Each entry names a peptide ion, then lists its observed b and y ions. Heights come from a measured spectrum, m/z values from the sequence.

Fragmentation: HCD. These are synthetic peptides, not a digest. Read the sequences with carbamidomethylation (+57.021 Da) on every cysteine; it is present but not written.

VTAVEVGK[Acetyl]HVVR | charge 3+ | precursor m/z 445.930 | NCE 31
175.119 : 280 <y1>; 201.123 : 420 <b2>; 272.160 : 170 <b3>; 274.187 : 200 <y2>; 340.714 : 40 <y5(2+)>; 369.224 : 160 <y6(2+)>; 373.256 : 150 <y3>; 418.759 : 340 <y7(2+)>
483.280 : 300 <y8(2+)>; 510.315 : 380 <y4>; 532.814 : 340 <y9(2+)>; 568.333 : 230 <y10(2+)>; 618.857 : 130 <y11(2+)>; 680.420 : 110 <y5>; 737.442 : 999 <y6>; 836.510 : 679 <y7>
965.553 : 629 <y8>; 1064.621 : 110 <y9>

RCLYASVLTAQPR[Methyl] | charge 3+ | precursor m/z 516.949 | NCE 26
189.135 : 30 <y1>; 286.187 : 180 <y2>; 293.669 : 70 <y5(2+)>; 297.147 : 10 <b4(2+)>; 350.211 : 100 <y6(2+)>; 376.181 : 70 <b6(2+)>; 414.246 : 200 <y3>; 425.716 : 60 <b7(2+)>
430.223 : 30 <b3>; 485.283 : 440 <y4>; 532.781 : 90 <b9(2+)>; 586.331 : 999 <y5>; 593.286 : 50 <b4>; 664.324 : 160 <b5>; 699.415 : 490 <y6>; 751.356 : 330 <b6>
798.483 : 50 <y7>; 850.424 : 659 <b7>; 963.508 : 110 <b8>

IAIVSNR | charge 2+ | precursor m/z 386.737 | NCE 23
175.119 : 20 <y1>; 185.128 : 460 <b2>; 289.162 : 20 <y2>; 294.677 : 180 <y5(2+)>; 298.213 : 130 <b3>; 330.195 : 10 <y6(2+)>; 376.194 : 320 <y3>; 397.281 : 20 <b4>
475.262 : 619 <y4>; 588.346 : 999 <y5>; 659.383 : 500 <y6>

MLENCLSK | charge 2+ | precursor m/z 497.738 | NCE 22
147.113 : 40 <y1>; 234.145 : 80 <y2>; 245.132 : 390 <b2>; 347.229 : 30 <y3>; 374.174 : 50 <b3>; 432.218 : 100 <y7(2+)>; 507.260 : 30 <y4>; 621.302 : 180 <y5>
750.345 : 999 <y6>; 761.332 : 10 <b6>; 848.364 : 10 <b7>; 863.429 : 410 <y7>

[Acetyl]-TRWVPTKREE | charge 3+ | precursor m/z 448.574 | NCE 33
148.060 : 20 <y1>; 243.627 : 100 <b3(2+)>; 281.153 : 20 <y4(2+)>; 293.161 : 20 <b4(2+)>; 300.167 : 709 <b2>; 331.677 : 30 <y5(2+)>; 380.203 : 460 <y6(2+)>; 433.204 : 140 <y3>
456.259 : 120 <b7(2+)>; 486.246 : 999 <b3>; 534.309 : 20 <b8(2+)>; 561.299 : 400 <y4>; 585.314 : 659 <b4>; 598.830 : 20 <b9(2+)>; 600.828 : 10 <y9(2+)>; 662.347 : 609 <y5>
759.400 : 929 <y6>

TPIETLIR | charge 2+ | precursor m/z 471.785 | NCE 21
175.119 : 50 <y1>; 199.108 : 190 <b2>; 288.203 : 30 <y2>; 312.192 : 100 <b3>; 372.734 : 150 <y6(2+)>; 401.287 : 30 <y3>; 421.261 : 999 <y7(2+)>; 441.234 : 70 <b4>
502.335 : 180 <y4>; 542.282 : 10 <b5>; 631.377 : 260 <y5>; 744.461 : 230 <y6>; 841.514 : 30 <y7>

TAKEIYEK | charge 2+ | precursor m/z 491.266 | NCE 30
147.113 : 719 <y1>; 173.092 : 450 <b2>; 276.155 : 190 <y2>; 301.187 : 70 <b3>; 405.224 : 989 <y6(2+)>; 430.230 : 260 <b4>; 439.219 : 370 <y3>; 440.742 : 629 <y7(2+)>
543.314 : 160 <b5>; 552.303 : 300 <y4>; 681.345 : 829 <y5>; 809.440 : 999 <y6>; 835.420 : 120 <b7>; 880.477 : 150 <y7>

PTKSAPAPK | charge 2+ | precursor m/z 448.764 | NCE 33
147.113 : 210 <y1>; 199.108 : 300 <b2>; 244.166 : 999 <y2>; 291.666 : 50 <b6(2+)>; 315.203 : 60 <y3>; 327.203 : 110 <b3>; 349.713 : 110 <y7(2+)>; 400.237 : 190 <y8(2+)>
412.255 : 450 <y4>; 414.235 : 100 <b4>; 483.293 : 140 <y5>; 485.272 : 100 <b5>; 570.325 : 729 <y6>; 653.362 : 170 <b7>; 698.420 : 649 <y7>; 799.467 : 729 <y8>

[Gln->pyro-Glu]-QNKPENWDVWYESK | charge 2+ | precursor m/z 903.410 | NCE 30
147.113 : 320 <y1>; 234.145 : 999 <y2>; 354.177 : 200 <b3>; 363.187 : 480 <y3>; 526.251 : 589 <y4>; 694.315 : 220 <b6>; 712.330 : 779 <y5>; 726.825 : 180 <y11(2+)>
811.398 : 420 <y6>; 926.425 : 450 <y7>; 995.422 : 320 <b8>; 1094.490 : 320 <b9>; 1112.505 : 190 <y8>; 1226.548 : 250 <y9>; 1280.569 : 220 <b10>; 1452.643 : 739 <y11>

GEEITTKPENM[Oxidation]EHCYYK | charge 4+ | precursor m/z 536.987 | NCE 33
147.113 : 230 <y1>; 187.071 : 979 <b2>; 310.176 : 160 <y2>; 316.114 : 240 <b3>; 385.668 : 60 <y5(2+)>; 450.189 : 20 <y6(2+)>; 462.853 : 70 <y10(3+)>; 473.239 : 60 <y3>
504.893 : 80 <b13(3+)>; 505.552 : 80 <y11(3+)>; 523.707 : 30 <y7(2+)>; 539.234 : 50 <y12(3+)>; 558.236 : 20 <b14(3+)>; 572.917 : 470 <y13(3+)>; 580.729 : 80 <y8(2+)>; 610.611 : 170 <y14(3+)>
633.270 : 170 <y4>; 645.250 : 50 <y9(2+)>; 653.626 : 40 <y15(3+)>; 693.776 : 999 <y10(2+)>; 756.835 : 130 <b13(2+)>; 757.824 : 270 <y11(2+)>; 770.329 : 120 <y5>; 808.348 : 180 <y12(2+)>
858.871 : 350 <y13(2+)>; 899.372 : 60 <y6>; 1046.407 : 20 <y7>; 1160.450 : 30 <y8>; 1386.545 : 140 <y10>